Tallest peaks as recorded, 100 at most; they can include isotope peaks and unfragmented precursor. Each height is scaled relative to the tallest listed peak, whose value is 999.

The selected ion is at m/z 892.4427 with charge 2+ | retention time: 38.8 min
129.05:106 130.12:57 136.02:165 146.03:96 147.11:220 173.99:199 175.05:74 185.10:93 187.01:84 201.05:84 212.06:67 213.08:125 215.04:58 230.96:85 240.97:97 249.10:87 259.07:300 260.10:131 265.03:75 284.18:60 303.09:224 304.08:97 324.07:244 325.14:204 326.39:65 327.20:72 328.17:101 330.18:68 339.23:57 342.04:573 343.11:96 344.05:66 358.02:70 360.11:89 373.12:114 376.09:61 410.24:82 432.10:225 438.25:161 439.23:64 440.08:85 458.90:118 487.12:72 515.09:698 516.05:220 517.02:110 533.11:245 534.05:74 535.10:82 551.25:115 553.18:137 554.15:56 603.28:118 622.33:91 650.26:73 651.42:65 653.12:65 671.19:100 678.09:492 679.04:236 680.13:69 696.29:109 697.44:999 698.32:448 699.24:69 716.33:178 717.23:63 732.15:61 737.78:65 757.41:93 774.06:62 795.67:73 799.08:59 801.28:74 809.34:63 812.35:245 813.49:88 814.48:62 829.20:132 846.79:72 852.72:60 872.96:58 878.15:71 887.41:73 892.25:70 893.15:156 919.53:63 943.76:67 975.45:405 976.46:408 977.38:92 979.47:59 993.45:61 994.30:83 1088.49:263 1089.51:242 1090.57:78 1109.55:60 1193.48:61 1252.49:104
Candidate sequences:
- [Acetyl]-MEETYLYDPNLLLK, 99%
Mods: acetylation on the N-terminus; Elemental formula: C82H126N16O26S; Calculated monoisotopic mass: 1782.8750 Da; Precursor error: -2.3 ppm; Bond coverage: 11 of 13; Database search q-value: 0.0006; Protein: Glucosamine 6-phosphate N-acetyltransferase (Gnpnat, A0A0B4KI57); Location: 1-14; Precursor neutral mass: 1782.871 Da
Fragment ions:
ion	m/z
y6	697.44
b4-H2O	515.09
b5-H2O	678.09
y6 isotope	698.32
y8	975.45
y9	1088.49
y7	812.35
b4	533.11
b5-H2O isotope	679.04
b3	432.10
b2	303.09
y1	147.11
b4-H2O isotope	516.05
b1	173.99
Y immonium	136.02
y2	260.10
y3	373.12
b5	696.29
y1-H2O	129.05
a1	146.03
y7 isotope	813.49
b4 isotope	534.05
b6	809.34

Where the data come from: Organisms in this study: Drosophila melanogaster and Homo sapiens. The sample: strain: S2. Enzyme: trypsin. The mass spectrometer was Orbitrap Fusion. Fragment masses are of low resolution, good to about 0.5 m/z.